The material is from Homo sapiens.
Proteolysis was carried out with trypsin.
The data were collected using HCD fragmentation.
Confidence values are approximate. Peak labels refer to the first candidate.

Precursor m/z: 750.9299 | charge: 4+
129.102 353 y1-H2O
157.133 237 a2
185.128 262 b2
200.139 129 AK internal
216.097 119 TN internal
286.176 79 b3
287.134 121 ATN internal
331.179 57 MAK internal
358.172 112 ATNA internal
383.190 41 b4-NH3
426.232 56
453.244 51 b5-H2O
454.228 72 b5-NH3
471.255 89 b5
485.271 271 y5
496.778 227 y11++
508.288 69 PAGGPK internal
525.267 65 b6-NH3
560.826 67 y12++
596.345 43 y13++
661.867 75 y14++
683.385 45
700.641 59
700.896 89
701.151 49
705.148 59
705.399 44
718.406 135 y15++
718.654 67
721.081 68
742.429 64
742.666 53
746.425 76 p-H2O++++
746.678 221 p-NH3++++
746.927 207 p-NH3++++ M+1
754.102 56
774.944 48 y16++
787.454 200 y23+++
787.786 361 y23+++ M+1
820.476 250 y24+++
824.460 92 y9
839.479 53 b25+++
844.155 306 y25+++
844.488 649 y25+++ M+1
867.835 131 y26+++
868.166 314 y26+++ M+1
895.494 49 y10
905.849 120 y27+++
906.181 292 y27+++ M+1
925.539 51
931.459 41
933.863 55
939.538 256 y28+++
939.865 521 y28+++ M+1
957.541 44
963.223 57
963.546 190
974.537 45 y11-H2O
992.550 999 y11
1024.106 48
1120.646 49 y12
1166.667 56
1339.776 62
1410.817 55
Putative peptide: LATNAAVTVLRVDQIIMAKPAGGPKPPSGK
Confidence: near certain, 99%
Chemical formula: C133H230N38O38S
Monoisotopic mass: 2999.6954 Da
Precursor error: -1.6 ppm
Explained intensity: 85%
Protein: T-complex protein 1 subunit theta (CCT8, P50990)
Residues: 510-539